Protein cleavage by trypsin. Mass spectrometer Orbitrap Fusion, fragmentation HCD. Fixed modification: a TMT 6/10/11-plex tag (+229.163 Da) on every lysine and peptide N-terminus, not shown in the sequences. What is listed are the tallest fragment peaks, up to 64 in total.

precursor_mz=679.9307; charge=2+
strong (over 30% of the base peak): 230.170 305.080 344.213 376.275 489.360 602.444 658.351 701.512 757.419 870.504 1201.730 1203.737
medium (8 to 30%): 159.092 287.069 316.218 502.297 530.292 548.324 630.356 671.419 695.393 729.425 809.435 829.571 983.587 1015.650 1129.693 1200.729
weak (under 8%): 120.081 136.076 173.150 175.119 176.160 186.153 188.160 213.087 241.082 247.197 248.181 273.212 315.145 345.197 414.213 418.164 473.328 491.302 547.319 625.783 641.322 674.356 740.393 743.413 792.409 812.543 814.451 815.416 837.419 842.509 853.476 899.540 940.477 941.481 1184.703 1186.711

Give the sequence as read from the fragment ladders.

The precursor sits at m/z 679.9307 with charge 2+, so the neutral mass is 1357.847 Da.

y fragments, read from the C-terminus, starting with one water and one proton (19.018):
y1 376.275: +357.257 = K(+229.16)
y2 489.360: +113.085 = L/I
y3 602.444: +113.084 = L/I
y4 701.512: +99.068 = V
y5 829.571: +128.059 = Q
y6 1015.650: +186.079 = W
Remaining mass between the last y ion and MH+: 343.20 = N with the terminal +229.16

Take a proton (1.007) as the start and read the b series from the N-terminus:
b1 344.213: +343.206 = N with the terminal +229.16
b2 530.292: +186.079 = W
b3 658.351: +128.059 = Q
b4 757.419: +99.068 = V
b5 870.504: +113.085 = L/I
b6 983.587: +113.083 = L/I
End of the b ladder to MH+ - H2O: 357.26 = K(+229.16)

The peptide that matches is NWQVLIK, with a calculated mass of 1357.849 Da. The mass differences alone cannot distinguish L from I.

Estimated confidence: 0.99
Annotation:
intact tag 230.17
y1 376.28
b3 658.35
b1 344.21
b4 757.42
y3 602.44
b5 870.50
y2 489.36
y4 701.51
b2 530.29
p-NH3++ 671.42
a2 502.30
b6 983.59
y5 829.57
y6 1015.65
a1 316.22
a3 630.36
a4 729.43
imm(W) 159.09
y5-NH3 812.54
WQ internal 315.15
WQV internal 414.21
a5 842.51
b3-NH3 641.32
b4-NH3 740.39
b5-NH3 853.48